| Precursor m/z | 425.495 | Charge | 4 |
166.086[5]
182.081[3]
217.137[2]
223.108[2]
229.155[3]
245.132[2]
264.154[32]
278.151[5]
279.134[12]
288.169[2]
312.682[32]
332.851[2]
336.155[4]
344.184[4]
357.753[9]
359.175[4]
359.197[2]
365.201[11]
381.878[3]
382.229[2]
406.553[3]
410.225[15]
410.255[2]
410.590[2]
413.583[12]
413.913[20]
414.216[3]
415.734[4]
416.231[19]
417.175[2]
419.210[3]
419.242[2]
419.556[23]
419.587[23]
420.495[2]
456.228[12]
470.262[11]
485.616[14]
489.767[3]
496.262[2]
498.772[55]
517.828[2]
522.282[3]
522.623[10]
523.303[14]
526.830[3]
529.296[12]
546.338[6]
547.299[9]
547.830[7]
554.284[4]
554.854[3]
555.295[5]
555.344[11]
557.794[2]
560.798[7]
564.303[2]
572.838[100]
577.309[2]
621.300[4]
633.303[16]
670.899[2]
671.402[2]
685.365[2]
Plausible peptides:
#1 IMNPVVESDKKRAVL | 99%
Monoisotopic mass: 1697.9498 Da
Explained intensity: 30%
Protein: ATP synthase delta chain, chloroplastic (ATPD, Q42687)
Residues: 80-94
Species: Chlamydomonas reinhardtii
Measured neutral mass: 1697.951 Da
Order taken from the database: E7-D9, K10-L15
Annotated peaks: 572.838 [y10++] | 485.616 [y13+++] | 523.303 [y9++] | 456.228 [b4] | 529.296 [y14+++] | 357.753 [y6++] | 555.295 [b5] | 359.175 [b3] | 671.402 [y12++ iso1] | 670.899 [y12++] | 382.229 [y10+++] | 245.132 [b2] | 217.137 [a2]

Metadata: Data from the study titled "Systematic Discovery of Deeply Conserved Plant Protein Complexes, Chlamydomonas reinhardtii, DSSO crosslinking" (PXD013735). Sample from Chlamydomonas reinhardtii. Experimental condition: run type: fraction series; strain: UTEX 90; material: whole-cell native extract; treatment: DSSO crosslinking (0.5 mM, 1 hour); extract: size exclusion chromatography fraction of native extract; fraction: SEC fraction 15. Protein cleavage by chymotrypsin. For these measurements the instrument was Orbitrap Fusion Lumos and fragmentation was done by CID.